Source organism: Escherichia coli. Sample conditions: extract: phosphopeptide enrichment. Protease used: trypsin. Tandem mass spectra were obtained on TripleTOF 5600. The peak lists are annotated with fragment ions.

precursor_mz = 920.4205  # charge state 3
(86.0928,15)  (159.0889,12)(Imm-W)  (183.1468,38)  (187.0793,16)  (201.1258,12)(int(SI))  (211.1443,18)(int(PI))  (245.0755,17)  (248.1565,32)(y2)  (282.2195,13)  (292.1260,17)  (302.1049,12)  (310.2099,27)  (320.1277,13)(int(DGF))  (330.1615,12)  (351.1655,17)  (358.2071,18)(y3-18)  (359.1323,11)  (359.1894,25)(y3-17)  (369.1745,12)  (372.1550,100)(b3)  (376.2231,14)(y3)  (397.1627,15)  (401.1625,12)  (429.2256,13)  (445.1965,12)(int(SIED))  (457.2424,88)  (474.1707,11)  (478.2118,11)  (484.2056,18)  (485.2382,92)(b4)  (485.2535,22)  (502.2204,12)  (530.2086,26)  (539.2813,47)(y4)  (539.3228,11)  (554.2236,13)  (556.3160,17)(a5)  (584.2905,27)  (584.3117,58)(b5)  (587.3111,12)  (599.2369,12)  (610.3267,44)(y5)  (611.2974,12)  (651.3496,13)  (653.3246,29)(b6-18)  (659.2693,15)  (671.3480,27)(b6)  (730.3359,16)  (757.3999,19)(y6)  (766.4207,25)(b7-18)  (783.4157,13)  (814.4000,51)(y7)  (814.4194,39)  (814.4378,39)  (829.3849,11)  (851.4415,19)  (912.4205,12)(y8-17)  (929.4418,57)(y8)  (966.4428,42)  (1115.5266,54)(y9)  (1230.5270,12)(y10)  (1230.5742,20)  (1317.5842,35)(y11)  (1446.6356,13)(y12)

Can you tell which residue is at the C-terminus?
K (lysine).

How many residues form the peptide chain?
Peptide length = 24 residues.

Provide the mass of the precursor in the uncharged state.
2758.240 Da = 3 × (m/z − 1.00728).

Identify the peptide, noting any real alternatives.
[-17.0265]-QYPIVSIEDGLDESDWDGFAYQTK, firm, 99%

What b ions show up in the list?
b3, b4, b5 and b6.